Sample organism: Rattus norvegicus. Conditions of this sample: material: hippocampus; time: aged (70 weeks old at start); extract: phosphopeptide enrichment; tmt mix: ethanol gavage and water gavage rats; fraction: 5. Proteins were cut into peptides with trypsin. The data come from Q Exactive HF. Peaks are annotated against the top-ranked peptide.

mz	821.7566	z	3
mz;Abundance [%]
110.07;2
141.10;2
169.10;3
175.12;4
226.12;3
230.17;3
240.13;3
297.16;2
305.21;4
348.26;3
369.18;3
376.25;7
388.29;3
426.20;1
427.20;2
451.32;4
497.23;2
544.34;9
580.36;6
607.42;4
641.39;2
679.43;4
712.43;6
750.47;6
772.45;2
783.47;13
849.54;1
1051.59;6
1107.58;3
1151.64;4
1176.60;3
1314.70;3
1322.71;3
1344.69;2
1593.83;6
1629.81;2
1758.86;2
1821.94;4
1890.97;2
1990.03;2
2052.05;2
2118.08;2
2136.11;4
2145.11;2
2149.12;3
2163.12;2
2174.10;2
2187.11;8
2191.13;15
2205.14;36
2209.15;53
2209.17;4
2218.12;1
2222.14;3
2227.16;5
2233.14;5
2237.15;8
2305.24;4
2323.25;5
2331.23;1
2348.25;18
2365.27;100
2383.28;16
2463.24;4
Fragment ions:
  175.12 y1
  607.42 y2
  1051.59 y5
  1322.71 y7
  1593.83 y10
  1821.94 y12
  376.25 b1
  1890.97 y13-H3PO4
  1990.03 y14-H3PO4
  544.34 b3-H3PO4
  772.45 b5-H3PO4
  1314.70 b10-H3PO4
  1629.81 b12-H3PO4
  1758.86 b13-H3PO4
  348.26 a1
  2463.24 precursor
  305.21 cleaved tag
Possible peptides:
1) [TMTpro]-AVS[Phospho]VEAAERDWEEK[TMTpro]R | 0.99
Modified residues: a TMTpro tag on the N-terminus, phosphorylation on S3 and a TMTpro tag on K14 | Formula: C91[13C]14H170N25[15N]4O36P | Theoretical neutral mass: 2462.2452 Da | Precursor error: +1.1 ppm | Explained intensity: 15% | Bond coverage: 7 of 14 | Measured neutral mass: 2462.248 Da
Probable co-eluting peptide: [TMTpro]-APAPAAPAAEPQAEAPVASSEQSVAVK[TMTpro]E (4+), giving y2 580.36, b4 641.39, y3 679.43, b5 712.43, y4 750.47, b6 783.47, y5 849.54, b10 1151.64, b21 2218.12